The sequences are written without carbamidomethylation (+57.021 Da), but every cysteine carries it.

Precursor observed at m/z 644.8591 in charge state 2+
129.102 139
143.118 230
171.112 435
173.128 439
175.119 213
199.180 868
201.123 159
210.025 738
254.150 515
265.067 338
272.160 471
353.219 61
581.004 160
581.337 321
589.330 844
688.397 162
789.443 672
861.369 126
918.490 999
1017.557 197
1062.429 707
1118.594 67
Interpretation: VATVQ[+0.9840]TVGGSGALK - high
Modifications: deamidation on Q5; Monoisotopic mass: 1287.7034 Da; Error: +0.2 ppm; Intensity explained: 61%; Cleavages seen: 6 of 13; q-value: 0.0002; Protein's organism: Pseudomonas putida; Neutral mass: 1287.704 Da; Stretches of unproven order: V1-A2, G8-K14
Peaks accounted for:
129.102,y1-H2O
143.118,a2
171.112,b2
173.128,int TV-CO
201.123,int TV
254.150,b3-H2O
272.160,b3
353.219,b4-H2O
589.330,y7
688.397,y8
789.443,y9
918.490,y10
1017.557,y11
1118.594,y12

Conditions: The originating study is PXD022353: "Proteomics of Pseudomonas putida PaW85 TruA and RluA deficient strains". The sample originates from Pseudomonas putida KT2440. Digestion of the proteins employed trypsin. Analysis was carried out on LTQ Orbitrap XL.